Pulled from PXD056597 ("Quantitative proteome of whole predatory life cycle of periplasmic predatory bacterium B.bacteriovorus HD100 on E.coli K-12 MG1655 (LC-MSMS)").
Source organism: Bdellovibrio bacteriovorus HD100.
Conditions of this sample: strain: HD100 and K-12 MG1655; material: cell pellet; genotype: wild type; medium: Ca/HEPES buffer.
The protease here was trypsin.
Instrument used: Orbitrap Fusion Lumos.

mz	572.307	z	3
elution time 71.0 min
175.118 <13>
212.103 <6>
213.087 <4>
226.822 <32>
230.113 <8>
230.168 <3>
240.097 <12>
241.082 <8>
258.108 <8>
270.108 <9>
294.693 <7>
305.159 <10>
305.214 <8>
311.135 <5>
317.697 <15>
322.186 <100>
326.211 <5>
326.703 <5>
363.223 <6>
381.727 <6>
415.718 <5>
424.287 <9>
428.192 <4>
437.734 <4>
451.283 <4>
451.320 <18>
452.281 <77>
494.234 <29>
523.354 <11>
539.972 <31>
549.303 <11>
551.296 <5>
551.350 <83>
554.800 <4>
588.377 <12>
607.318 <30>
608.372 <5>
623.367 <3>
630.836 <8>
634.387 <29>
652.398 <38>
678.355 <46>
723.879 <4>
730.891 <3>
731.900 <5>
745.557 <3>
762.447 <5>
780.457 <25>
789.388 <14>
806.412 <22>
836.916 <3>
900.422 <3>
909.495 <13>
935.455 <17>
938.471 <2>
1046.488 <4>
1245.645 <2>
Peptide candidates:
* (+304.21)-FVTQEQALGDFR 99%
Mods: a TMTpro tag on the N-terminus
Formula: C71[13C]7H120N18[15N]2O23
Calculated monoisotopic mass: 1713.9011 Da
Share of listed intensity explained: 72%
Bonds covered: 10 of 11
Species: Bdellovibrio bacteriovorus
Measured neutral mass: 1713.899 Da
Residues the ladder does not order: G9-D10
Peak annotations: 175.118 is y1+ | 212.103 is internal TQ-H2O | 230.113 is internal TQ | 240.097 is internal QE-H2O | 258.108 is internal QE | 305.159 is y2-NH3+ | 305.214 is intact tag | 322.186 is y2+ | 424.287 is a1+ | 452.281 is b1+ | 494.234 is y4+ | 523.354 is a2+ | 551.350 is b2+ | 607.318 is y5+ | 634.387 is b3-H2O+ | 652.398 is b3+ | 678.355 is y6+ | 762.447 is b4-H2O+ | 780.457 is b4+ | 789.388 is y7-NH3+ | 806.412 is y7+ | 909.495 is b5+ | 935.455 is y8+ | 1046.488 is y9-NH3+